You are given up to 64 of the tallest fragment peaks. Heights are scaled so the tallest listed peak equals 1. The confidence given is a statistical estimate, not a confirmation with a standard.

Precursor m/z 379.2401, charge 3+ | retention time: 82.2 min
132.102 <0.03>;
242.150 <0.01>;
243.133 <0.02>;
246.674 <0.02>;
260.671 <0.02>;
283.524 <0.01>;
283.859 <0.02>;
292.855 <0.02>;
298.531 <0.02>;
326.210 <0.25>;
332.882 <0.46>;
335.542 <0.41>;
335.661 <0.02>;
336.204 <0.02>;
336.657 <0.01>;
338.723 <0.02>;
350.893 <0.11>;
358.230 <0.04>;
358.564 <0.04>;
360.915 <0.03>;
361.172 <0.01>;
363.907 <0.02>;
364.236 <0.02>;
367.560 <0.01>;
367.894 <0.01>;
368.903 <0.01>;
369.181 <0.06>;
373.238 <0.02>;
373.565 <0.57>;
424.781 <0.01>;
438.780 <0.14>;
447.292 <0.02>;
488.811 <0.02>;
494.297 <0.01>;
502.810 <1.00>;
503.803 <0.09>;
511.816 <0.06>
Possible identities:
- LRLHRSLQL: near certain, 99%
Molecular formula: C50H90N18O12 | Monoisotopic mass: 1134.6986 Da | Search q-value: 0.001 | Protein match: Immediate early response gene 2 protein (IER2, Q9BTL4) | Position in protein: 28-36 | Taxon: Homo sapiens | Order not shown by the fragments: R2-H4, S6-L7
What each peak is: 132.102: y1 | 511.816: y8^2 | 260.671: b4^2 | 338.723: b5^2 | 438.780: b7^2 | 502.810: b8^2 | 242.150: y2-18 | 243.133: y2-17 | 494.297: b8-17^2 | 373.565: p-17^3

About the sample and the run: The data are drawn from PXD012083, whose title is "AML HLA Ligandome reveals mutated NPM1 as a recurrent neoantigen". The sample comes from Homo sapiens. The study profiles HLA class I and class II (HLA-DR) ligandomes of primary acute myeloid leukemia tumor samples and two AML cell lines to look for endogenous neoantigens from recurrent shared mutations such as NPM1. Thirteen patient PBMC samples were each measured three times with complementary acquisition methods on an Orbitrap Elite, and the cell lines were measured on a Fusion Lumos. The samples were not digested with a protease. The method of fragmentation was CID.